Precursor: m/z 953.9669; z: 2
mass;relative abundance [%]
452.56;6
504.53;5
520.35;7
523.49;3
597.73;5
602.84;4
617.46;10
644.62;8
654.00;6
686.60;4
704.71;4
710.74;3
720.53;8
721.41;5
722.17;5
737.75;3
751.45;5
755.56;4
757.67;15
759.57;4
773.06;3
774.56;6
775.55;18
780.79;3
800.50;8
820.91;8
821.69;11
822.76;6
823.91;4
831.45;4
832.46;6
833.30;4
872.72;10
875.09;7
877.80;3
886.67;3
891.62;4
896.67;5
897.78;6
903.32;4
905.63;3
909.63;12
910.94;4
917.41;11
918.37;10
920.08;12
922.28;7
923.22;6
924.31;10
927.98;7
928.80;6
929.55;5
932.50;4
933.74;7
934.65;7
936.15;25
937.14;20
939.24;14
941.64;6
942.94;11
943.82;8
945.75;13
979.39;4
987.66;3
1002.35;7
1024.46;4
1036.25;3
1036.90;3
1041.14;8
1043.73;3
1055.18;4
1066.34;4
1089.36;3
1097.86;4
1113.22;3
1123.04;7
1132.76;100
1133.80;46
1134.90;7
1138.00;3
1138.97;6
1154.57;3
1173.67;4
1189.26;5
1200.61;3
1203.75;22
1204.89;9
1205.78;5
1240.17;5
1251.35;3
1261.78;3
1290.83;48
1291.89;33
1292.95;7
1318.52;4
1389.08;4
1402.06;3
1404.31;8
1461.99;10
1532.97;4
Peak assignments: 520.35 (y4), 720.53 (y6), 821.69 (y7), 1132.76 (y10), 1203.75 (y11), 1290.83 (y12), 504.53 (b5), 617.46 (b6), 775.55 (b8), 872.72 (b9), 987.66 (b10), 686.60 (b7-18), 757.67 (y15-18^2 or b8-18), 822.76 (y7 iso1), 1133.80 (y10 iso1), 1204.89 (y11 iso1), 1291.89 (y12 iso1)
Call: FIDAGISAPDVTTVEDEK (99%)
Modified residues: none | Monoisotopic mass: 1905.9208 Da | Mass error: -0.8 ppm | Share of listed intensity explained: 41% | Organism: Selaginella moellendorffii | Order not shown by the fragments: F1-G5, T13-V14, E15-K18

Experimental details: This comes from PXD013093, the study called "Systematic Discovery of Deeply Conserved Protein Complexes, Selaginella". The sample under study is from Selaginella moellendorffii. Recorded for this sample: run type: fraction series; material: green tissue; extract: native protein extract, size exclusion chromatography; fraction: SEC fraction 03. The peptides result from digestion with trypsin. The measurements were made on Orbitrap Fusion Lumos. Fragment masses are of low resolution, good to about 0.5 m/z.